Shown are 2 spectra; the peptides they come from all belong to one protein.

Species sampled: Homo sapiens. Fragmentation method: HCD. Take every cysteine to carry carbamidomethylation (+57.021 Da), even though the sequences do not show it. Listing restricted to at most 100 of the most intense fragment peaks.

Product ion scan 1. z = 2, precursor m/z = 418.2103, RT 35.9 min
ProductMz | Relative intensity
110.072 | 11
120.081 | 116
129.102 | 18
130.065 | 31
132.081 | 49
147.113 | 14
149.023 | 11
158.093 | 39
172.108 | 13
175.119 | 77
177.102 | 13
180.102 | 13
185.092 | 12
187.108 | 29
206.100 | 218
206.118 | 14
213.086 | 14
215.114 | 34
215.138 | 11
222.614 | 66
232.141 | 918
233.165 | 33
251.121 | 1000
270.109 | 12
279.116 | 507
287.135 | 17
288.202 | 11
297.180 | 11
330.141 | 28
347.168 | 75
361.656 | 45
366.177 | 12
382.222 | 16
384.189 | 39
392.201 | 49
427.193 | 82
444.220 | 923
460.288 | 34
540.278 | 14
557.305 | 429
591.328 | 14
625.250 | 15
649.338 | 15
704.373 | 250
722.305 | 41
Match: MFIPDGR (near certain, 99%)
Peak labels: [(120.08, "imm(F)"), (158.09, "y_1-NH3"), (175.12, "y_1"), (185.09, "int PD-CO"), (213.09, "int PD"), (215.11, "y_2-NH3"), (222.61, "y_4²⁺"), (232.14, "y_2"), (251.12, "a_2"), (270.11, "int PDG"), (279.12, "b_2"), (330.14, "y_3-NH3"), (347.17, "y_3"), (392.20, "b_3"), (427.19, "y_4-NH3"), (444.22, "y_4"), (540.28, "y_5-NH3"), (557.31, "y_5"), (704.37, "y_6")]

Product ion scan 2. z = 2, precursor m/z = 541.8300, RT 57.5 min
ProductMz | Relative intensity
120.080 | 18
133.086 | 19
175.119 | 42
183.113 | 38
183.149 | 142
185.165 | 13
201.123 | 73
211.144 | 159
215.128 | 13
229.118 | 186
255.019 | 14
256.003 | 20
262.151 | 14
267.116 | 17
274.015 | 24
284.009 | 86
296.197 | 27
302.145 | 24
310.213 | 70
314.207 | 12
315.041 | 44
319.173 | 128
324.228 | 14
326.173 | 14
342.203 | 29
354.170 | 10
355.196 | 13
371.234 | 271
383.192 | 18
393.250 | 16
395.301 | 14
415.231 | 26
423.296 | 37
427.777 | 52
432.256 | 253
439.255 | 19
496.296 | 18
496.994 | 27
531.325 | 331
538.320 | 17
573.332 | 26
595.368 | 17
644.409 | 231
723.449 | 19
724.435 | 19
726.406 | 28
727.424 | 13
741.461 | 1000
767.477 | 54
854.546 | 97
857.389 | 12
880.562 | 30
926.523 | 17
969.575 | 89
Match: LDLPLVIGSR (near certain, 99%)
Peak labels: [(175.12, "y_1"), (183.15, "int LP-CO"), (201.12, "a_2"), (211.14, "int LP"), (229.12, "b_2"), (262.15, "y_2"), (302.15, "y_3-NH3"), (310.21, "int PLV"), (314.21, "a_3"), (319.17, "y_3"), (324.23, "int LPL"), (326.17, "int DLP"), (342.20, "b_3"), (371.23, "y_7²⁺"), (415.23, "y_4-NH3"), (423.30, "int LPLV"), (427.78, "y_8²⁺"), (432.26, "y_4"), (439.26, "b_4"), (531.33, "y_5"), (644.41, "y_6"), (723.45, "y_7-H2O"), (724.44, "y_7-NH3"), (741.46, "y_7"), (854.55, "y_8"), (969.58, "y_9")]

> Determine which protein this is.
Thioredoxin-interacting protein (TXNIP, Q9H3M7).

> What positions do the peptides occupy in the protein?
MFIPDGR (171-177), LDLPLVIGSR (290-299).

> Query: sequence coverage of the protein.
Sequence coverage: 17/391 residues, 4%.